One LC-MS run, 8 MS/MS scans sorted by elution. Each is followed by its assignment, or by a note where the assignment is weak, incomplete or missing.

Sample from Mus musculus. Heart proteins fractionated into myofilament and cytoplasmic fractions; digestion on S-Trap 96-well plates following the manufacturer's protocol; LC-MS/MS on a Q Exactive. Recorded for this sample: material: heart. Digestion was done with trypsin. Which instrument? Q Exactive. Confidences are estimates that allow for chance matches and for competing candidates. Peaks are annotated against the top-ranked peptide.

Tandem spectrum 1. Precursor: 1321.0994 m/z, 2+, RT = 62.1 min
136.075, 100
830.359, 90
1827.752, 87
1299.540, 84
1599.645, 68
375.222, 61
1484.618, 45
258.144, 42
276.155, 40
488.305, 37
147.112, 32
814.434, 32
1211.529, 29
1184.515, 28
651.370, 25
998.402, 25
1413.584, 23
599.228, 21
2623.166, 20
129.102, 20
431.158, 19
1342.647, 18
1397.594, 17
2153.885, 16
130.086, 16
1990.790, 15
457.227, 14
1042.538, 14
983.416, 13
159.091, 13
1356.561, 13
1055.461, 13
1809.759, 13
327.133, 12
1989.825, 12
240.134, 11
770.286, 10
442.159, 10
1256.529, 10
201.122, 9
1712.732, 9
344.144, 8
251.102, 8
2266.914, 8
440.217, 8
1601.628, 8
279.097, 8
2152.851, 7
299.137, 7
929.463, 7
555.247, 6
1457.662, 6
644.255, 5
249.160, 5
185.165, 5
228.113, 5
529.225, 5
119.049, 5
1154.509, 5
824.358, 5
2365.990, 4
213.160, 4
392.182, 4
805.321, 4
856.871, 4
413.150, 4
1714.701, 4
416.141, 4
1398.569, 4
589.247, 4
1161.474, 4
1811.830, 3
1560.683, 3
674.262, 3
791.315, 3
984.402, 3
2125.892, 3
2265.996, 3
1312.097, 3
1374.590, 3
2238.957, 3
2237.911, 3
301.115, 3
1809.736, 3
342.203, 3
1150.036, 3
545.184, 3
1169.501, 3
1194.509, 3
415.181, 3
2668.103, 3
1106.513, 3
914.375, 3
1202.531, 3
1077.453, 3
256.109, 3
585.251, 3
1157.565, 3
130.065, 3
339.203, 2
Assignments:
mz,ion
147.112,y1
276.155,y2
375.222,y3
488.305,y4
651.370,y5
814.434,y6
929.463,y7
1042.538,y8
1157.565,y9
1342.647,y12
1457.662,y13
1811.830,y16
431.158,b4
674.262,b6
830.359,b7
1055.461,b9
1184.515,b10
1299.540,b11
1356.561,b12
1413.584,b13
1484.618,b14
1599.645,b15
1712.732,b16
856.871,b16++
1827.752,b17
914.375,b17++
2153.885,b19
1077.453,b19++
129.102,y1-H2O
130.086,y1-NH3
258.144,y2-H2O
413.150,b4-H2O
599.228,b5-H2O
791.315,b15-H2O++
1809.759,b17-H2O
2125.892,a19
1312.097,precursor-H2O++
185.165,internal-IV-CO
201.122,internal-SL
213.160,internal-IV
251.102,internal-DY-CO
279.097,internal-DY
299.137,internal-YY-CO
301.115,internal-DGGA
327.133,internal-YY
342.203,internal-IVE
344.144,internal-DID
392.182,internal-IDY
415.181,internal-ADID
440.217,internal-YYI
442.159,internal-DYY
555.247,internal-IDYY
136.075,immonium Y
159.091,immonium W
ID: C[Pyro-carbamidomethyl]SLSWGRPQEDGGADIDYYIVEK
Certainty: 70%
Neutral mass: 2640.184 Da

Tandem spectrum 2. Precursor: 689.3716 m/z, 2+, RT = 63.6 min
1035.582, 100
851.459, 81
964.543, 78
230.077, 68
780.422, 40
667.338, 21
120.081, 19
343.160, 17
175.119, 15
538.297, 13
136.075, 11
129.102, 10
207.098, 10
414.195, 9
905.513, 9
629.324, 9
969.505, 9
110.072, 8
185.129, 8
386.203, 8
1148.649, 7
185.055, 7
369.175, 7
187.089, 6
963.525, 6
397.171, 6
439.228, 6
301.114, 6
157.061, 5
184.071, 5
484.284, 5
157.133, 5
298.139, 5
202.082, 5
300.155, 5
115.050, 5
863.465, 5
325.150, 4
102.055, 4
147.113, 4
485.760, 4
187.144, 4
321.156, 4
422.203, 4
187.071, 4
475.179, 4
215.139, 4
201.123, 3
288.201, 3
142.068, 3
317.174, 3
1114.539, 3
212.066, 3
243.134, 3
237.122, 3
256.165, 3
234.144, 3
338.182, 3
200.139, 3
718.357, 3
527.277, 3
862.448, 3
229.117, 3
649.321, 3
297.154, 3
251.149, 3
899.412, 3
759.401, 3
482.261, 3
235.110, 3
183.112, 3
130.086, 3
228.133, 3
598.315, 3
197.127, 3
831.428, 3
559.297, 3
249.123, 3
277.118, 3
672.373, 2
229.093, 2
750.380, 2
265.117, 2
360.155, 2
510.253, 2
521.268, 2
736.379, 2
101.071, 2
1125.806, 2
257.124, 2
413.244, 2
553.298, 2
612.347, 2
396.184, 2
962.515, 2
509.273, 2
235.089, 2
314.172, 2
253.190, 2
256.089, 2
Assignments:
mz,ion
175.119,y1
338.182,y2
439.228,y3
538.297,y4
667.338,y5
780.422,y6
851.459,y7
964.543,y8
1035.582,y9
230.077,b2
343.160,b3
414.195,b4
527.277,b5
598.315,b6
321.156,y2-NH3
422.203,y3-NH3
521.268,y4-NH3
649.321,y5-H2O
212.066,b2-H2O
325.150,b3-H2O
396.184,b4-H2O
397.171,b4-NH3
509.273,b5-H2O
510.253,b5-NH3
202.082,a2
386.203,a4
157.133,internal-IA-CO
183.112,internal-VT-H2O
185.129,internal-IA
201.123,internal-VT
215.139,internal-LE-CO
229.117,internal-N[Deamidated]I
237.122,internal-TY-CO
243.134,internal-LE
256.165,internal-ALA
265.117,internal-TY
300.155,internal-N[Deamidated]IA
314.172,internal-ALE
102.055,immonium E
136.075,immonium Y
ID: NN[Deamidated]IALALEVTYR
Certainty: 90%
Runners-up: N[Deamidated]NIALALEVTYR 10%
Same sequence; the site is what is uncertain.
Protein: ATP synthase peripheral stalk subunit b, mitochondrial (Atp5pb, Q9CQQ7)
Taxon: Mus musculus
Neutral mass: 1376.729 Da
Residues the ladder does not order: N1-N2

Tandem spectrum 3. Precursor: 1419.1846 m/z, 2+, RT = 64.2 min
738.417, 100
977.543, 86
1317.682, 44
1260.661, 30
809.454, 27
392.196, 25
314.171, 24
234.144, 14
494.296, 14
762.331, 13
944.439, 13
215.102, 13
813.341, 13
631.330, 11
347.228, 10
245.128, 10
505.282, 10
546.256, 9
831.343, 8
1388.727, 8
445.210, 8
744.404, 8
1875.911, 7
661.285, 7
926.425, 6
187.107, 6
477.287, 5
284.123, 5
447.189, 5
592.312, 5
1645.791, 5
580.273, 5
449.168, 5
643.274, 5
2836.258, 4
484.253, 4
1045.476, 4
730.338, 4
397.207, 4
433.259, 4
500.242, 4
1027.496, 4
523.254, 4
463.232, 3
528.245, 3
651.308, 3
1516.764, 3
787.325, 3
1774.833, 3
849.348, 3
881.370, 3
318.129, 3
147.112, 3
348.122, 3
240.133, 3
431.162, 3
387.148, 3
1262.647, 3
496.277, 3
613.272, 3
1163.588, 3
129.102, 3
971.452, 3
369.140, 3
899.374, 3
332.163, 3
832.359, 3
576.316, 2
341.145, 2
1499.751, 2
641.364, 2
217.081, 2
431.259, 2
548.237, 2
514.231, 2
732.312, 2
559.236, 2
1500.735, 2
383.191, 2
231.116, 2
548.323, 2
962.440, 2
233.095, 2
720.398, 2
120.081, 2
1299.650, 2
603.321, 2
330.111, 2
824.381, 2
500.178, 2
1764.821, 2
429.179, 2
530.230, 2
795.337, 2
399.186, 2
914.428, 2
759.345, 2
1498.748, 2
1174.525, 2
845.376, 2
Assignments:
mz,ion
147.112,y1
234.144,y2
347.228,y3
494.296,y4
641.364,y5
738.417,y6
809.454,y7
977.543,y9
1260.661,y12
1317.682,y13
1388.727,y14
1516.764,y15
1875.911,y18
215.102,b2
314.171,b3
445.210,b4
546.256,b5
661.285,b6
762.331,b7
962.440,b9
129.102,y1-H2O
1499.751,y15-NH3
528.245,b5-H2O
643.274,b6-H2O
944.439,b9-H2O
1045.476,b10-H2O
1174.525,b11-H2O
187.107,a2
217.081,internal-TD
231.116,internal-VM
233.095,internal-MT
240.133,internal-PAA
245.128,internal-PF
284.123,internal-PGE
318.129,internal-TDT
330.111,internal-MTD-H2O
332.163,internal-VMT
341.145,internal-GPGE
348.122,internal-MTD
369.140,internal-EEQ-H2O
387.148,internal-EEQ
392.196,internal-PFF
447.189,internal-VMTD
449.168,internal-MTDT
463.232,internal-APFF
484.253,internal-PAAPF
505.282,internal-PFFI
592.312,internal-PFFIS
120.081,immonium F
ID: DVVMTDTSITEEQAGPGEPAAPFFISK
Certainty: 99%
Protein: Titin (Ttn, A2ASS6)
Taxon: Mus musculus
Neutral mass: 2836.355 Da
Residues the ladder does not order: D1-V2, S8-I9, T10-E12, P16-E18, P19-A20

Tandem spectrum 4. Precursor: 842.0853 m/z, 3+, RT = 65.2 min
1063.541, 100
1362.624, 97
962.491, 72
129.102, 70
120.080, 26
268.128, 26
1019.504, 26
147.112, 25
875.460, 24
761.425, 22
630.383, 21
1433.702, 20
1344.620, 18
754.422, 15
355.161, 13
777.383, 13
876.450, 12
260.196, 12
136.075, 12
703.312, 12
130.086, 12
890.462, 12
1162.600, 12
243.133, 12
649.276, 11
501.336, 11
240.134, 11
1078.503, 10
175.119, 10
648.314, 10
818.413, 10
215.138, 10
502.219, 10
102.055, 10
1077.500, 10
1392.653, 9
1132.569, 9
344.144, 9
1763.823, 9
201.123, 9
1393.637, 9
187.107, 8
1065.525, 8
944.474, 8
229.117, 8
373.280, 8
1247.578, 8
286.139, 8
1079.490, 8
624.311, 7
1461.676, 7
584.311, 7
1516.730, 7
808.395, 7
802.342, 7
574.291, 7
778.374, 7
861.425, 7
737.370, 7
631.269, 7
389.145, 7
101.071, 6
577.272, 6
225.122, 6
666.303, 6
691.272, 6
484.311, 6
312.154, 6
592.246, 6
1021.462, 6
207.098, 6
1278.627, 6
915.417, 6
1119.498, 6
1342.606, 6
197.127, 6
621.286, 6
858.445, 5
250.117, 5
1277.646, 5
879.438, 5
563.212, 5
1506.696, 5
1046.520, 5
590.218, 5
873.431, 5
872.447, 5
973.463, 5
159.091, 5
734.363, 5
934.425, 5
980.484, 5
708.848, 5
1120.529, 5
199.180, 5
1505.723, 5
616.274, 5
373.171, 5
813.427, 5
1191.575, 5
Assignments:
mz,ion
147.112,y1
260.196,y2
373.280,y3
501.336,y4
630.383,y5
761.425,y6
875.460,y7
962.491,y8
1063.541,y9
1162.600,y10
1277.646,y11
1392.653,y12
1505.723,y13
286.139,b2
373.171,b3
502.219,b4
649.276,b5
777.383,b6
890.462,b7
1019.504,b8
1132.569,b9
624.311,b10++
1362.624,b11
1763.823,b15
129.102,y1-H2O
130.086,y1-NH3
484.311,y4-NH3
858.445,y7-NH3
944.474,y8-H2O
1046.520,y9-NH3
268.128,b2-H2O
355.161,b3-H2O
631.269,b5-H2O
872.447,b7-H2O
873.431,b7-NH3
1344.620,b11-H2O
621.286,a5
201.123,internal-VT
215.138,internal-LE-CO
225.122,internal-LE-H2O
229.117,internal-LD
243.133,internal-LE
344.144,internal-LDD
389.145,internal-MEQ
101.071,immonium Q
102.055,immonium E
120.080,immonium F
ID: [Formyl]-EKSEFKLELDDVTSNMEQIIK
Certainty: 85%
Neutral mass: 2523.234 Da
Residues the ladder does not order: E1-K2

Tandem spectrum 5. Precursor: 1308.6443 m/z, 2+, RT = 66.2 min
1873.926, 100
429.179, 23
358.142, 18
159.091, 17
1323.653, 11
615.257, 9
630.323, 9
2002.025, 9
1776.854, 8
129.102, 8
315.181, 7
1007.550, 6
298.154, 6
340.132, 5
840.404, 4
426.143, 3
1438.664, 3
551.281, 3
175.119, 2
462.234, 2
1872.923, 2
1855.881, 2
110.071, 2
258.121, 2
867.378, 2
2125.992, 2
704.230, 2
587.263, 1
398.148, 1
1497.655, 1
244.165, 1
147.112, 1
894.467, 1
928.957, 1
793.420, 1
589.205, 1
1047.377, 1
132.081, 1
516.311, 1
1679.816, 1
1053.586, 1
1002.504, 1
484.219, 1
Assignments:
mz,ion
175.119,y1
516.311,y4
793.420,y6
894.467,y7
1007.550,y8
1323.653,y12
1438.664,y13
1679.816,y15
1873.926,y17
2002.025,y18
358.142,b3
429.179,b4
615.257,b5
840.404,b7
928.957,y17-NH3++
340.132,b3-H2O
587.263,a5
258.121,internal-AW
315.181,internal-WK
551.281,internal-PPLQD
159.091,immonium W
ID: C[Pyro-carbamidomethyl]TLAWKPPLQDGGSDITNYIVER
Certainty: 70%
Neutral mass: 2615.274 Da

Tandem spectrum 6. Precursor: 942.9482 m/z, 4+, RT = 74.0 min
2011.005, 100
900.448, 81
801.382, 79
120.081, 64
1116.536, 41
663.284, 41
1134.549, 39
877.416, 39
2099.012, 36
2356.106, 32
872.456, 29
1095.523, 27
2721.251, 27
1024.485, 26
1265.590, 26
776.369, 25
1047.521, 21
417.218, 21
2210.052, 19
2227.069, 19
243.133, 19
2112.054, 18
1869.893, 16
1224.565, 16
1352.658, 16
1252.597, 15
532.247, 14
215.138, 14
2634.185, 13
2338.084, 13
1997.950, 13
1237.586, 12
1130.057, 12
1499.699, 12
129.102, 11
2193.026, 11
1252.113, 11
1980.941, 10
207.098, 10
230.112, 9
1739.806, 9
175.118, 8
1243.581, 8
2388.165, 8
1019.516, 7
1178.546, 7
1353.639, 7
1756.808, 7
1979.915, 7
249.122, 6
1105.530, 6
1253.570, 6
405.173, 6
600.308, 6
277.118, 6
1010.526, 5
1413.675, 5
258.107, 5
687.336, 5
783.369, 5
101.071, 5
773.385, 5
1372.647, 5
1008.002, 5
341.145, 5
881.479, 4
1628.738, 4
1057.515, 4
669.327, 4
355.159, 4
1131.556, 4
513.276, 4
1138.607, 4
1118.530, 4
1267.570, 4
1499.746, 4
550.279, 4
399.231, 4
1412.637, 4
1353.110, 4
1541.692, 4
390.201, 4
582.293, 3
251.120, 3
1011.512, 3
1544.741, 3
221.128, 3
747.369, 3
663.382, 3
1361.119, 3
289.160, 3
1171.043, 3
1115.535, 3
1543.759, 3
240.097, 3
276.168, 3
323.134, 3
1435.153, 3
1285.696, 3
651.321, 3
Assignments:
mz,ion
175.118,y1
289.160,y2
417.218,y3
532.247,y4
663.284,y5
776.369,y6
877.416,y7
1024.485,y8
1095.523,y9
1224.565,y10
1352.658,y11
1499.746,y12
1756.808,y14
1869.893,y15
1997.950,y16
2099.012,y17
2227.069,y18
2356.106,y19
1178.546,y19++
1252.113,y20++
2634.185,y21
2721.251,y22
1361.119,y22++
399.231,b3
513.276,b5
600.308,b6
687.336,b7
801.382,b8
900.448,b9
1047.521,b10
1134.549,b11
1265.590,b12
1412.637,b13
1541.692,b14
1372.647,b24++
1739.806,y14-NH3
1980.941,y16-NH3
2210.052,y18-NH3
1105.530,y18-NH3++
2338.084,y19-H2O
1243.581,y20-NH3++
582.293,b6-H2O
669.327,b7-H2O
783.369,b8-H2O
1116.536,b11-H2O
1544.741,b27-NH3++
773.385,a8
872.456,a9
1019.516,a10
1237.586,a12
215.138,internal-TI
221.128,internal-FT-CO
230.112,internal-QT
240.097,internal-EQ-H2O
243.133,internal-IE
249.122,internal-FT
258.107,internal-EQ
276.168,internal-FK
277.118,internal-FE
405.173,internal-FEQ
101.071,immonium Q
120.081,immonium F
ID: RIEGGSSNVFSMFEQTQIQEFKEAFTIMDQNR as its M+1 isotope
Certainty: 99%
Protein: Myosin regulatory light chain 2, ventricular/cardiac muscle isoform (Myl2, P51667)
Taxon: Mus musculus
Neutral mass: 3767.764 Da (M+1 peak)
Residues the ladder does not order: R1-E3, Q19-E20

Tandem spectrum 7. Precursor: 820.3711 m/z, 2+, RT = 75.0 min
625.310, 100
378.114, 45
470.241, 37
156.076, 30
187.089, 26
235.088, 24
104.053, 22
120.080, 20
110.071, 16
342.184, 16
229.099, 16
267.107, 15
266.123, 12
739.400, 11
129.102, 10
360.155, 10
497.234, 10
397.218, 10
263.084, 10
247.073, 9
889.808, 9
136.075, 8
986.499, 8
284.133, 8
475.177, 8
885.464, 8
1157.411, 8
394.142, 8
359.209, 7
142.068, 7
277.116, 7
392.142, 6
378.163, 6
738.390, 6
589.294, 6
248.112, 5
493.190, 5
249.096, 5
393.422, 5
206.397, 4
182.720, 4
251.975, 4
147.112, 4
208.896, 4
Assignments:
mz,ion
156.076,y1
284.133,y2
397.218,y3
625.310,y5
738.390,y6
885.464,y7
986.499,y8
263.084,b2
378.114,b3
266.123,y2-H2O
267.107,y2-NH3
229.099,internal-PM
247.073,internal-MD
277.116,internal-FE
342.184,internal-LPM
360.155,internal-FET-H2O
378.163,internal-FET
392.142,internal-DFE
394.142,internal-MDF
470.241,internal-PMLQ
493.190,internal-DFET
104.053,immonium M
110.071,immonium H
120.080,immonium F
ID: MMDFETFLPMLQH
Certainty: 99%
Protein: Myosin light chain 3 (Myl3, P09542)
Taxon: Mus musculus
Neutral mass: 1638.728 Da
Residues the ladder does not order: F4-E5, P9-M10

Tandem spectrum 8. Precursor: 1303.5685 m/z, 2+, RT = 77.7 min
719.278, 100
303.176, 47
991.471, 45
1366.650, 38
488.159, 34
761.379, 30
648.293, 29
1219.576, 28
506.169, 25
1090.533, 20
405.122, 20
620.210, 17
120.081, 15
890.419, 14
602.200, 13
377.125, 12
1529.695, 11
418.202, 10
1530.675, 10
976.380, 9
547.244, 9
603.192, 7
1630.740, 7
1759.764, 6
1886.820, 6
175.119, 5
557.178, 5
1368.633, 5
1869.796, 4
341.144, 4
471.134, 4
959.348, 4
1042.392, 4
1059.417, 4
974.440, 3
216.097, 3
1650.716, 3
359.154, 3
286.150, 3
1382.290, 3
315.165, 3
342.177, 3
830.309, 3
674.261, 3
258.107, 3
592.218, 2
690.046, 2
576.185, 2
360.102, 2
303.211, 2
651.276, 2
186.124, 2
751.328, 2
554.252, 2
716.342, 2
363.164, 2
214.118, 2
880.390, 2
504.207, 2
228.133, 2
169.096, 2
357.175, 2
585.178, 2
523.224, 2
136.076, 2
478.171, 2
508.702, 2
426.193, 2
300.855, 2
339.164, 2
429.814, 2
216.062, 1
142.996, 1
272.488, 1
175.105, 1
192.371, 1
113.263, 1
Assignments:
mz,ion
175.119,y1
303.176,y2
418.202,y3
547.244,y4
648.293,y5
761.379,y6
890.419,y7
991.471,y8
1090.533,y9
1219.576,y10
1366.650,y11
1529.695,y12
1630.740,y13
405.122,b3
506.169,b4
620.210,b5
719.278,b6
976.380,b8
286.150,y2-NH3
974.440,y8-NH3
488.159,b4-H2O
602.200,b5-H2O
830.309,b7-NH3
959.348,b8-NH3
1059.417,b9-H2O
377.125,a3
478.171,a4
592.218,a5
186.124,internal-NV-CO
214.118,internal-NV
216.097,internal-TN
228.133,internal-VQ
258.107,internal-QE
315.165,internal-TNV
339.164,internal-VQE-H2O
341.144,internal-QET-H2O
342.177,internal-NVQ
357.175,internal-VQE
359.154,internal-QET
363.164,internal-FTN
120.081,immonium F
136.076,immonium Y
ID: C[Carbamidomethyl]N[Ammonia-loss]FTNVQETYFEVTELTEDQR
Certainty: 75%
Neutral mass: 2605.122 Da